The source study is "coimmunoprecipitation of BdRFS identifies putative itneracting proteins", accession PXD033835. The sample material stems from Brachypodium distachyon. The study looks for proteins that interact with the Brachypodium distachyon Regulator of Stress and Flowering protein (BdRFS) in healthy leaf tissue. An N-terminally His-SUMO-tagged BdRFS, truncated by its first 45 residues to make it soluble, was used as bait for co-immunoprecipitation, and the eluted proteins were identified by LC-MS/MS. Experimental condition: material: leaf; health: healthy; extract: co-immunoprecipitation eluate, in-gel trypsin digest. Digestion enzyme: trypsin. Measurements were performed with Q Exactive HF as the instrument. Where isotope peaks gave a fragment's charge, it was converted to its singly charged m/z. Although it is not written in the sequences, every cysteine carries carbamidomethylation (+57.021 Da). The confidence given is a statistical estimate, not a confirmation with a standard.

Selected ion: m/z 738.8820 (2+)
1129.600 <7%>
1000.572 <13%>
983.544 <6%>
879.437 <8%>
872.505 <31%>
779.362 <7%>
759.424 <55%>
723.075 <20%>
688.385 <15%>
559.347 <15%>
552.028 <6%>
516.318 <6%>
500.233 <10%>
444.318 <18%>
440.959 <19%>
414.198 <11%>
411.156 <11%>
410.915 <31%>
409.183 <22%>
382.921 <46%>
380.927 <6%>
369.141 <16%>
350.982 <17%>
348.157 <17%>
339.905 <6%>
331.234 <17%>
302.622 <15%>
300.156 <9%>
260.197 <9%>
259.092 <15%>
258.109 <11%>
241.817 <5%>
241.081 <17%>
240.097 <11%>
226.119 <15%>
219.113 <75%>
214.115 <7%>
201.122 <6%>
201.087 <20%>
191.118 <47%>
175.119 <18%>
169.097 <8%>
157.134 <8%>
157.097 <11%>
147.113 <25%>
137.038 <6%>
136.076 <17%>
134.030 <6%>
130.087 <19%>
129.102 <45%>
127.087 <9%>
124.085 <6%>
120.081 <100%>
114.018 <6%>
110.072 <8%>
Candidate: FAEEQLAEDLALK
Probability correct: 99%
Also possible: none
Molecular formula: C66H105N15O23; Calculated monoisotopic mass: 1475.7508 Da; Error: -0.9 ppm; Matched intensity: 61%; Backbone bonds with an ion: 11 of 12; Protein match: V-type proton ATPase subunit D (LOC100824871, I1J2G8); Position in protein: 234-246; Protein's organism: Brachypodium distachyon; Observed mass: 1475.749 Da
Peak annotations:
y1 147.113
y2 260.197
y3 331.234
y4 444.318
y5 559.347
y6 688.385
y7 759.424
y8 872.505
y9 1000.572
y10 1129.600
b2 219.113
b3 348.157
y1-H2O 129.102
y1-NH3 130.087
y9-NH3 983.544
a2 191.118
int(AE) 201.087
int(EQ-H2O) 240.097
int(EE-H2O) 241.081
int(EQ) 258.109
int(EE) 259.092
int(DLA) 300.156
int(EEQL) 500.233
imm(F) 120.081